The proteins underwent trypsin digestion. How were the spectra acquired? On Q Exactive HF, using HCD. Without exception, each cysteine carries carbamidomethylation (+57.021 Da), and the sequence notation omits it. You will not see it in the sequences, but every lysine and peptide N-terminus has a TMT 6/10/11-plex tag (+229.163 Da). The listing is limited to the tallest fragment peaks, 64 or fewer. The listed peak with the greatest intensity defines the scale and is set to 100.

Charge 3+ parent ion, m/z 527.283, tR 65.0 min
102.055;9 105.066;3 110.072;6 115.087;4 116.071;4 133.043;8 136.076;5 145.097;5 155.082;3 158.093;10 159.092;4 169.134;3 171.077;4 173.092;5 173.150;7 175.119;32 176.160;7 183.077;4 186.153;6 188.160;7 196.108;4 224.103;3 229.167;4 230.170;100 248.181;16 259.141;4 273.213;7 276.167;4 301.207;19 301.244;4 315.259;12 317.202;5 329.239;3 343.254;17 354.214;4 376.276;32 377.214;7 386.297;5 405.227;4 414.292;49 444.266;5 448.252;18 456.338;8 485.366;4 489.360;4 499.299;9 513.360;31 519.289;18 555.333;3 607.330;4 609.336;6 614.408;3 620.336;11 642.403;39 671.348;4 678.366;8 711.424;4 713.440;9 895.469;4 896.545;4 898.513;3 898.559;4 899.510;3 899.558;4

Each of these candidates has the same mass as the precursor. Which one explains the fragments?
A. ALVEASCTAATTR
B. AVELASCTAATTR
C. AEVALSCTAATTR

ALVEASCTAATTR (A).

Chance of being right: 0.99
Assignments:
102.055 Imm-E
133.043 Imm-C(cam)
145.097 internal-TA-CO
155.082 internal-TA-H2O
158.093 y1-NH3
173.092 internal-TA
175.119 y1
230.170 whole tag
259.141 y2-NH3
273.213 a1
276.167 y2
301.207 b1
377.214 y3
386.297 a2
414.292 b2
448.252 y4
485.366 a3
513.360 b3
519.289 y5
614.408 a4
620.336 y6
642.403 b4
713.440 b5